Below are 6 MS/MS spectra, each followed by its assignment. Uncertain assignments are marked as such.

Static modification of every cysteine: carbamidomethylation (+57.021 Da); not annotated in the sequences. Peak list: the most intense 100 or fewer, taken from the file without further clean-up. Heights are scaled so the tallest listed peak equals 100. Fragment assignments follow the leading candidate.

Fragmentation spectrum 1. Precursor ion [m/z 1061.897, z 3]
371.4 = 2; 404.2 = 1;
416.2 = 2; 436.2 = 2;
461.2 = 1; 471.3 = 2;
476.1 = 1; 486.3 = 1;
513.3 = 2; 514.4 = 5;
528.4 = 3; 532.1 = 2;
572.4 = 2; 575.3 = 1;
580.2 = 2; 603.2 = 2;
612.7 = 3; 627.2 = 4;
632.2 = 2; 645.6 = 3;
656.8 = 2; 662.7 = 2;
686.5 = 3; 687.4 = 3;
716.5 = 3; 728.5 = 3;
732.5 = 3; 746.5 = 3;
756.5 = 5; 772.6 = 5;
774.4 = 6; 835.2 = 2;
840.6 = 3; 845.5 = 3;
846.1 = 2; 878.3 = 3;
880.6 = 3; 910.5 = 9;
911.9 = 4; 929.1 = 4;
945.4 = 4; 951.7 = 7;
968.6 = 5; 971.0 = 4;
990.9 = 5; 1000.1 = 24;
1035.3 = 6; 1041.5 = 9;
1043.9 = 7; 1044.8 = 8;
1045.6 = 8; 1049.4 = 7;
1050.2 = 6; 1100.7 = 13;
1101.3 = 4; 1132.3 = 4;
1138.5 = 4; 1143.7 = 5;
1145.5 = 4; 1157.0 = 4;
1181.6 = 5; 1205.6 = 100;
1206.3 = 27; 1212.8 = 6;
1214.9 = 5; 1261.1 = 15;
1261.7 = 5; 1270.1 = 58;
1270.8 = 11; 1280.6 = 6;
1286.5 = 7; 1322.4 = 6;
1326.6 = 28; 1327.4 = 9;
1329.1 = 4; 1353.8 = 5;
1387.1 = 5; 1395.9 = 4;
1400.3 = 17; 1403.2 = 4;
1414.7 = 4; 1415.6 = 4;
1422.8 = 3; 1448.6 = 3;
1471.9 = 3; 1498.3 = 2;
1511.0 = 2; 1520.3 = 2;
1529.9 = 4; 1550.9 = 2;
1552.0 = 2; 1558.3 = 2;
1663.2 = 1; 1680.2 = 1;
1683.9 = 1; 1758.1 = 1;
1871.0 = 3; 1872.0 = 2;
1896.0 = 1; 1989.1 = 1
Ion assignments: 951.7 y15 2+; 1000.1 y16 2+; 1100.7 y18 2+; 1205.6 y20 2+; 1270.1 y21 2+; 1326.6 y22 2+; 1400.3 y23 2+; 645.6 b6; 774.4 b7; 1035.3 b19 2+; 1261.1 y21-H2O 2+; 514.4 b5-H2O; 756.5 b7-H2O
Best match: TVALFIEPISNPQM[Oxidation]IAIDVK[Label:13C(6)15N(2)]PYYQLCK[Label:13C(6)15N(2)] - fair, 80%; else TVALFIEPISNP[Oxidation]QMIAIDVK[Label:13C(6)15N(2)]PYYQLCK[Label:13C(6)15N(2)] - speculative, 5%
The site of the modification is ambiguous.

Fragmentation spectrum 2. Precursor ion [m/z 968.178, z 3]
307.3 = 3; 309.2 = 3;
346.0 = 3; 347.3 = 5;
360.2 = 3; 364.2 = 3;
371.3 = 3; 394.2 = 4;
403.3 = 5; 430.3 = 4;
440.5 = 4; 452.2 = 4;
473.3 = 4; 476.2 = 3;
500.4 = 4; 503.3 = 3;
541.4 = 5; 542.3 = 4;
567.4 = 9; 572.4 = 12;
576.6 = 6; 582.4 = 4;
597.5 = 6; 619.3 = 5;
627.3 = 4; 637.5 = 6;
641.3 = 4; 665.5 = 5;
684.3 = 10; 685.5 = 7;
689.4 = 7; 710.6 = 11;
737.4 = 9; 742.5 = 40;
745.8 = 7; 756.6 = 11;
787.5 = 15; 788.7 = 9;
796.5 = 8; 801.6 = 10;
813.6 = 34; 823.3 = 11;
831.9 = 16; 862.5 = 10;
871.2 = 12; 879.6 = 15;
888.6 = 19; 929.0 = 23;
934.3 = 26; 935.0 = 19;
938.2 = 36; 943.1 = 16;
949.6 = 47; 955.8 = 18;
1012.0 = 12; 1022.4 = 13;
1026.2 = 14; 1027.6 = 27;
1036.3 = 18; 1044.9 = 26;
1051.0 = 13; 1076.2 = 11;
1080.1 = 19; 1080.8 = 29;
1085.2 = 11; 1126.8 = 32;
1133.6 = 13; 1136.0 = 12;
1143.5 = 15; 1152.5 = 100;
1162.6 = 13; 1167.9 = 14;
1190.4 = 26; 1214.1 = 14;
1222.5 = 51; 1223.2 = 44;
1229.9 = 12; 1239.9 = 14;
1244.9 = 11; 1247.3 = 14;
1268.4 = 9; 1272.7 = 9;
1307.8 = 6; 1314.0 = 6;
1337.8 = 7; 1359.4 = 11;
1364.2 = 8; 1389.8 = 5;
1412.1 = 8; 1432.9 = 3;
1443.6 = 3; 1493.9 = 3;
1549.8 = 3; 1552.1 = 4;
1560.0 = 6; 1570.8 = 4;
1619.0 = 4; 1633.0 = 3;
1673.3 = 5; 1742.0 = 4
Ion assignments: 473.3 y4; 572.4 y5; 742.5 y7; 813.6 y8; 1027.6 y10; 1126.8 y11; 1239.9 y12; 1051.0 y20 2+; 1222.5 y23 2+; 801.6 b7; 745.8 b13 2+; 831.9 b15 2+; 888.6 b16 2+; 938.2 b17 2+; 1044.9 b19 2+; 1080.8 b20 2+; 1307.8 b25 2+; 1364.2 b26 2+; 787.5 b14-H2O 2+; 879.6 b16-H2O 2+; 929.0 b17-H2O 2+; 1036.3 b19-H2O 2+
Best match: ETNIPVFHDDQHGTAIVTLAGLVNALR picked at isotope +1 - firm, 99%

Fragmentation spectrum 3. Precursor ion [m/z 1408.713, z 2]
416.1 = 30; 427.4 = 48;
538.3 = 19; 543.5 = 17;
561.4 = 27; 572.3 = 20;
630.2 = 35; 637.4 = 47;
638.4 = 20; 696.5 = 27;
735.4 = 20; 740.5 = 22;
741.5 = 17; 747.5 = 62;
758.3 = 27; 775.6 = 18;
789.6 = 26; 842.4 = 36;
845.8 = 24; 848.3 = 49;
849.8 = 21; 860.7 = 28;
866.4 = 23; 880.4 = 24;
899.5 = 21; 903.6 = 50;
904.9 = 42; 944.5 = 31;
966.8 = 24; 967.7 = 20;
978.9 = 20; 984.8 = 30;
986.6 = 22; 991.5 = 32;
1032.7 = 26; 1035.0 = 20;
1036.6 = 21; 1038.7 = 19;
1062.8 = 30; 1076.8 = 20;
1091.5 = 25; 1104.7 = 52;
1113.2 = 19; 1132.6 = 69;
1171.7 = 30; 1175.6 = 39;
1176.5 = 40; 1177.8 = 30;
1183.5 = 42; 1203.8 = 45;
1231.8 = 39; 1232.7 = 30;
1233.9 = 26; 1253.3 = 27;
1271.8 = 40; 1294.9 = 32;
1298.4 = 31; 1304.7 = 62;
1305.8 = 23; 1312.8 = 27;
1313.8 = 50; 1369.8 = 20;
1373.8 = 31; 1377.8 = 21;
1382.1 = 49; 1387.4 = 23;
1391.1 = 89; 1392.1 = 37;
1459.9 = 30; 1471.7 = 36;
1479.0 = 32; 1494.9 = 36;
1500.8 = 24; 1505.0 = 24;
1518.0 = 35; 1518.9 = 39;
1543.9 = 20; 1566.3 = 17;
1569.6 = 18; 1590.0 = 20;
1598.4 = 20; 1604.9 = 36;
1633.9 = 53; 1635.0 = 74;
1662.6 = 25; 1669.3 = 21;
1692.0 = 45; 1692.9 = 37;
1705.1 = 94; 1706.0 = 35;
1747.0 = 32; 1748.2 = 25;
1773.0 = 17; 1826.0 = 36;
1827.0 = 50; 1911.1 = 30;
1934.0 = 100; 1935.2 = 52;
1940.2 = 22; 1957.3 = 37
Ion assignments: 416.1 y4; 630.2 y6; 860.7 y8; 991.5 y9; 1104.7 y10; 1175.6 y11; 1304.7 y12; 1505.0 y14; 1633.9 y15; 1705.1 y16; 1934.0 y18; 1183.5 b11; 1312.8 b12; 1826.0 b17; 538.3 b5-H2O; 637.4 b6-H2O; 866.4 b8-NH3; 1494.9 b14-H2O; 740.5 a7; 1305.8 y12 isotope; 1706.0 y16 isotope; 1827.0 b17 isotope; 1935.2 y18 isotope
Best match: EIANQVLDTKAETVEALMETTLPN[Deamidated]GK - good, 85%

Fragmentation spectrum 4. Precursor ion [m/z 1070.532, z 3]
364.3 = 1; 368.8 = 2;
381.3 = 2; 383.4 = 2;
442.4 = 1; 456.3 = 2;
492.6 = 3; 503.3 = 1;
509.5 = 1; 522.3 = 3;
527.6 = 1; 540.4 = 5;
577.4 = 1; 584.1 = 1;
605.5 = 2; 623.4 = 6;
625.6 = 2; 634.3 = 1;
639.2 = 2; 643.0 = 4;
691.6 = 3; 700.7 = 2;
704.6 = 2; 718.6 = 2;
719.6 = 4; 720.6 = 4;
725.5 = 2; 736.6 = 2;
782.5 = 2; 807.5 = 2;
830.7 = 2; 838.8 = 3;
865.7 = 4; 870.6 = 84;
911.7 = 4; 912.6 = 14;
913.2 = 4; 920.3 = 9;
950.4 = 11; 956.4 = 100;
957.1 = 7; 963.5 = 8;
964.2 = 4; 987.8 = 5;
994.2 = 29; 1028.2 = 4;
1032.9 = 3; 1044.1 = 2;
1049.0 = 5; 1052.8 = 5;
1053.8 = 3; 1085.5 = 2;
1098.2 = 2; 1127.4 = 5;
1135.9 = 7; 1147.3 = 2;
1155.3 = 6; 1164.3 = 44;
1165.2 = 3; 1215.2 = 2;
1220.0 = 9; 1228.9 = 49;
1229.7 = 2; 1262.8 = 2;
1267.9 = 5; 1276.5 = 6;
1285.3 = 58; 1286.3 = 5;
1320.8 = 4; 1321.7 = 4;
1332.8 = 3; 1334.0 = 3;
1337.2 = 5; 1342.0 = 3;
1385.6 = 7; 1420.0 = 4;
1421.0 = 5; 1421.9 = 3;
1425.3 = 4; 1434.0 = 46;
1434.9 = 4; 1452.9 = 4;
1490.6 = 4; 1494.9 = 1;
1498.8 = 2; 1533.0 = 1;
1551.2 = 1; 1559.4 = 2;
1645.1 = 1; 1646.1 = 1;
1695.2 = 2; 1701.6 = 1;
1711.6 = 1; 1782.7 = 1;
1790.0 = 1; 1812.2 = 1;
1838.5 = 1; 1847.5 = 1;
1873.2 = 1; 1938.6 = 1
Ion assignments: 870.6 y15 2+; 920.3 y16 2+; 1028.2 y18 2+; 1135.9 y20 2+; 1228.9 y22 2+; 1285.3 y23 2+; 1434.0 y26 2+; 956.4 y26 3+; 994.2 y27 3+; 950.4 y26-H2O 3+; 623.4 b6-H2O; 912.6 a9; 963.5 y17 2+ or b18 2+; 1164.3 y21 2+ or b22 2+; 1220.0 y22-NH3 2+ or y22-H2O 2+
Best match: ETLPSIIEGTNESVPQDDTQATFASNIR[Label:13C(6)15N(4)]R[Label:13C(6)15N(4)] - firm, 99%

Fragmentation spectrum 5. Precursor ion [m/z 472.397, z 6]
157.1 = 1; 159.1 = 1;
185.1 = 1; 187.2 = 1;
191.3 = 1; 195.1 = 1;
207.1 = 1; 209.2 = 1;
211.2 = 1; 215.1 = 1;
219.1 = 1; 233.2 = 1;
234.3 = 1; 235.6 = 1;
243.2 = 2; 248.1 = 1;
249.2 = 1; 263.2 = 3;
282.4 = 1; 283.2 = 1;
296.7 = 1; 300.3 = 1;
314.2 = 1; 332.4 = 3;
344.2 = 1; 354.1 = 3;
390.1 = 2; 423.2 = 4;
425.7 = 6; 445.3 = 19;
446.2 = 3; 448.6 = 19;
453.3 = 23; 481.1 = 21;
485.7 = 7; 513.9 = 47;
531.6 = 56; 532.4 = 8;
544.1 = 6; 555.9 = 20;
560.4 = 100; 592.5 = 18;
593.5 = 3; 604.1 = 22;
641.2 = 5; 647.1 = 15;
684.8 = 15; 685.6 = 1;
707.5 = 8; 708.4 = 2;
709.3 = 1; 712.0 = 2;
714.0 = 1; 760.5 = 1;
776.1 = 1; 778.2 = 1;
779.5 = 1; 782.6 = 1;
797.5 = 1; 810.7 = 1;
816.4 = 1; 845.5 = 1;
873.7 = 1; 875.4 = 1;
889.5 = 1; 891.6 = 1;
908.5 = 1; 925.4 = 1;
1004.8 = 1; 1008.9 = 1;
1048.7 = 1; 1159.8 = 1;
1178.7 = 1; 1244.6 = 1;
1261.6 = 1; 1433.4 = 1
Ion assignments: 604.1 y14 3+; 647.1 y15 3+; 684.8 y16 3+; 445.3 b4; 592.5 b5; 707.5 b6; 390.1 b7 2+; 446.2 b4 isotope; 593.5 b5 isotope; 708.4 b6 isotope
Best match: LPYAFDALEPHFDK[Label:13C(6)15N(2)]ETMEIHHDR[Label:13C(6)15N(4)] - good, 90%

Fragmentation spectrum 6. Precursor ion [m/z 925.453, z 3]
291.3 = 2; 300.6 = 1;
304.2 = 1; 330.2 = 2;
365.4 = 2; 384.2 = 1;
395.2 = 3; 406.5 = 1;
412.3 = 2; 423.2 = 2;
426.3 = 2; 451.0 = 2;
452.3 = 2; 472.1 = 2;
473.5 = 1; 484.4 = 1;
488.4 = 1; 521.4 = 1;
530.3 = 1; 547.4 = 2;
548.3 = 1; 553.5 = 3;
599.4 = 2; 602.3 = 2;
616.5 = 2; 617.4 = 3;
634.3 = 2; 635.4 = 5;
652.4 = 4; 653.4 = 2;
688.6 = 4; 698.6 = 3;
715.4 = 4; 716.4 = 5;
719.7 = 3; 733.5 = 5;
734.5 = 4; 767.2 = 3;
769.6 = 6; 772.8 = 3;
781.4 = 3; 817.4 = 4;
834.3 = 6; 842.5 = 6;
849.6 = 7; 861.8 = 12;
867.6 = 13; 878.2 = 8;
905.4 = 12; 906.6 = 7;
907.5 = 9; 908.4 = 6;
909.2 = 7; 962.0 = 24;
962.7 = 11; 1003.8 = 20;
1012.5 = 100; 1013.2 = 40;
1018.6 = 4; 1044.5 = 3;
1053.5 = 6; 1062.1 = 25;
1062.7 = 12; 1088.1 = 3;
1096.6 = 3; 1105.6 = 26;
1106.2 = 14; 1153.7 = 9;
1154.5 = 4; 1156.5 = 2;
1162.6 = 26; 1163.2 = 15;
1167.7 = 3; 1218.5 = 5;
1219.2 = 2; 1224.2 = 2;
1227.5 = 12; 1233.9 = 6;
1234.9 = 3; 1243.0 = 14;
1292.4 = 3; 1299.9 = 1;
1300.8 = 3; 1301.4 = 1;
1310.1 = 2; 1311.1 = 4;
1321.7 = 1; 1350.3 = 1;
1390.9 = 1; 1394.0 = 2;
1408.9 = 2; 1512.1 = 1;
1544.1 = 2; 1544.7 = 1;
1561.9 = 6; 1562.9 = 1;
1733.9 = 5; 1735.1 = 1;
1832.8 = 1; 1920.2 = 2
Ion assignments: 553.5 y4; 905.4 y7; 842.5 y15 2+; 962.0 y18 2+; 1012.5 y19 2+; 1062.1 y20 2+; 1105.6 y21 2+; 1162.6 y22 2+; 1227.5 y23 2+; 1300.8 y24 2+; 867.6 y24 3+; 652.4 b6; 1243.0 b24 2+; 1096.6 y21-H2O 2+; 1153.7 y22-H2O 2+; 634.3 b6-H2O; 733.5 b7-H2O; 715.4 b15-H2O 2+; 423.2 a4; 861.8 y24-H2O 3+ or y24-NH3 3+; 1003.8 b20 2+ or y19-H2O 2+; 906.6 y7 isotope
Best match: SSFENSVTAPAGNQGHGLDK[Label:13C(6)15N(2)]SEFDK[Label:13C(6)15N(2)]K[Label:13C(6)15N(2)] - firm, 99%

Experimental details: Species: Staphylococcus aureus subsp. aureus str. Newman. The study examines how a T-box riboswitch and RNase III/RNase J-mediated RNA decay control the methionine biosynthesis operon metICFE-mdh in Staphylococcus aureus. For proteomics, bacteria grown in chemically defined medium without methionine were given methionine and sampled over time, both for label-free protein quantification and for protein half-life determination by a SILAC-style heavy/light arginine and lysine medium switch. Protein cleavage by trypsin. Low-resolution MS/MS; allow 0.5 m/z on fragment masses.